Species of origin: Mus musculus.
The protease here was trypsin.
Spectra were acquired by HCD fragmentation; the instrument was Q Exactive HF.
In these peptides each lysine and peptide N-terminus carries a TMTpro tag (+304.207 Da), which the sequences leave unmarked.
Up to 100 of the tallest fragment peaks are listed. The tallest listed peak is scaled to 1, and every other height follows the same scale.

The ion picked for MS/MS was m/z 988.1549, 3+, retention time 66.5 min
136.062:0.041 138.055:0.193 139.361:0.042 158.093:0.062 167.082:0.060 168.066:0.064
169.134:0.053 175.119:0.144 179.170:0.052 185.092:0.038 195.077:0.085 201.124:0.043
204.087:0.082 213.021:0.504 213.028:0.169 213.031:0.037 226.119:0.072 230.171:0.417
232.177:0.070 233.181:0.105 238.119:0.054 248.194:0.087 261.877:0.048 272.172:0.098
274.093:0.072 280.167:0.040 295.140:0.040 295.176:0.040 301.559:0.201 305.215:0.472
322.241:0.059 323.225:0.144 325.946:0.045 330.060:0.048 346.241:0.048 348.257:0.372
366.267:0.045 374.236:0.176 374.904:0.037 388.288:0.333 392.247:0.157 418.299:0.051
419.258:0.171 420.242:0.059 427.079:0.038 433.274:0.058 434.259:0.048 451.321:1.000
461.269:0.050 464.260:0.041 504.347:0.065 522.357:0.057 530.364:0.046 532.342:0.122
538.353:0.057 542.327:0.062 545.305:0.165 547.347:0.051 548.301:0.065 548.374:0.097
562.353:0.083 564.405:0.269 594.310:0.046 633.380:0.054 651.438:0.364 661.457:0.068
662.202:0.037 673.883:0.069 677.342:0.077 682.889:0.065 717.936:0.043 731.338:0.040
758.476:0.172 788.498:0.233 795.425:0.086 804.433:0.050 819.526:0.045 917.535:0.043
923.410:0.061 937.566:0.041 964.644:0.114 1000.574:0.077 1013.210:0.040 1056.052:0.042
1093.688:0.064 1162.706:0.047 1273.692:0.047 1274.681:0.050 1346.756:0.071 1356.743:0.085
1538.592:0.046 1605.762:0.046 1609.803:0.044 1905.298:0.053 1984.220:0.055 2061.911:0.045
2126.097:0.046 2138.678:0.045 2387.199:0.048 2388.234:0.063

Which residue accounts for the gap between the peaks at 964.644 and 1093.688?
The distance between the peaks is 129.044, which fits the residue mass of glutamate (E), 129.043.

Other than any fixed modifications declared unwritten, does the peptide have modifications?
Yes - phosphorylation on S5, phosphorylation on S6 and oxidation on M11.

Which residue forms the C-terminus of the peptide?
Lysine, K.

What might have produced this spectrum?
NLKES(+79.97)S(+79.97)DENLM(+15.99)EHSLK (very strong, 99%)

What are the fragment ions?
451.32 is y1; 305.22 is cleaved tag; 651.44 is y3; 564.41 is y2; 788.50 is y4; 419.26 is b1; 532.34 is b2; 964.64 is b3; 1356.74 is y9-CH4SO; 1000.57 is y6-CH4SO; 504.35 is a2; 1093.69 is b4; 547.35 is b4^2; 1274.68 is y8-NH3; 1273.69 is y8-H2O; 1162.71 is b5-H3PO4; 917.54 is y5

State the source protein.
Bone morphogenetic protein receptor type-2 (Bmpr2, O35607), residues 676 to 691.